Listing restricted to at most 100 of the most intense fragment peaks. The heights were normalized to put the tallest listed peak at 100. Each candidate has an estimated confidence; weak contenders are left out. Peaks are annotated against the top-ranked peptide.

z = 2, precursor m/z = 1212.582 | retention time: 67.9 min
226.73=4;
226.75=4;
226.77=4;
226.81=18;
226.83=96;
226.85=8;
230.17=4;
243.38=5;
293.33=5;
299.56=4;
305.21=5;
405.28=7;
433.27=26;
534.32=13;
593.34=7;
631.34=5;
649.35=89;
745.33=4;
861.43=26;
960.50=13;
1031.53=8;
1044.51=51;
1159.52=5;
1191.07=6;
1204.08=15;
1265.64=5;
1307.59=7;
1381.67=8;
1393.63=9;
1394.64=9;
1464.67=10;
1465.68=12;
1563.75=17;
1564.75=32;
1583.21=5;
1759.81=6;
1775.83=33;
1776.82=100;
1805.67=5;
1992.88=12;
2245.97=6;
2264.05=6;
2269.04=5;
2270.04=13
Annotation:
649.35 b3
1044.51 y10
1775.83 y17
433.27 b1
861.43 b5
1563.75 y15
1204.08 p-NH3²⁺
960.50 b6
534.32 b2
1465.68 y14 13C
1464.67 y14
1394.64 y13 13C
1393.63 y13
1031.53 b7
405.28 a1
593.34 y5
305.21 whole tag
1159.52 y11
1265.64 b9
631.34 b3-H2O
Rank 1: [+304.2071]-QTDPDVASFDSGYGSAYLAR
Conf.: fairly confident, 90%
Alternatives: none
Mods: a TMTpro tag on the N-terminus
Species: Bdellovibrio bacteriovorus
Order taken from the database: P4-D5, S8-F9, S11-S15, A16-R20

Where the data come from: This sample is of Bdellovibrio bacteriovorus HD100 origin. Sample conditions: strain: HD100 and K-12 MG1655; material: cell pellet; genotype: wild type; medium: Ca/HEPES buffer. The digest was prepared with trypsin. Acquisition instrument: Orbitrap Fusion Lumos.